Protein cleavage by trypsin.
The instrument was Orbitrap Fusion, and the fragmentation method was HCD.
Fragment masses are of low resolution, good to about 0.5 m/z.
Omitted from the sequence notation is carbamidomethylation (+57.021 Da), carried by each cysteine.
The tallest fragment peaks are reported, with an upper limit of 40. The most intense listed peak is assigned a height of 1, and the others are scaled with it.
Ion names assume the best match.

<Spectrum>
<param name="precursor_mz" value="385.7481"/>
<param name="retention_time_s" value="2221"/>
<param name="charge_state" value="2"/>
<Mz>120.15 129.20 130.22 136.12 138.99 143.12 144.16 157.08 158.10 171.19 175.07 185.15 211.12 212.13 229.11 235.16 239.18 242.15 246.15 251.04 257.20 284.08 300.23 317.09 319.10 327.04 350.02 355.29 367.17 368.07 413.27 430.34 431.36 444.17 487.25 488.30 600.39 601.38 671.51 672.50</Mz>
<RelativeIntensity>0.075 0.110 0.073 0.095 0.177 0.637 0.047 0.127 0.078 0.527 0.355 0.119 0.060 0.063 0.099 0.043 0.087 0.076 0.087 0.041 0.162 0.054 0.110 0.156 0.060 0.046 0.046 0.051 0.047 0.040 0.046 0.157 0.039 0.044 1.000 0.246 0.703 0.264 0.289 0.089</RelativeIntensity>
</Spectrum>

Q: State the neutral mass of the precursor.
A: The neutral mass is 769.482 Da, from (m/z − 1.00728) × 2.

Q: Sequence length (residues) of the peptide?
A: 8 residues long.

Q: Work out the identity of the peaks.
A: 175.07 -> y1 +R, 246.15 -> y2 +A, 317.09 -> y3 +A, 430.34 -> y4 +L, 487.25 -> y5 +G, 600.39 -> y6 +L, 671.51 -> y7 +A, 171.19 -> b2 +VA, 284.08 -> b3 +L, 157.08 -> y1-H2O, 229.11 -> y2-NH3, 300.23 -> y3-NH3, 413.27 -> y4-NH3, 143.12 -> a2, 431.36 -> y4 M+1, 488.30 -> y5 M+1, 601.38 -> y6 M+1, 672.50 -> y7 M+1

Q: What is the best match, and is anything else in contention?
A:
1) VALGLAAR - 99%

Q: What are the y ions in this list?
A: y1, y2, y3, y4, y5, y6 and y7.

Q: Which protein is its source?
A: L,D-transpeptidase family protein (KEC54_15465, A0AAX3WBC5), residues 577 to 584; it is shared, with other genes numbering 1.

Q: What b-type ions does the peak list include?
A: b2 and b3.

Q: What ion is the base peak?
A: At m/z 487.25: y5, corresponding to the last 5 residues (GLAAR), charge 1+.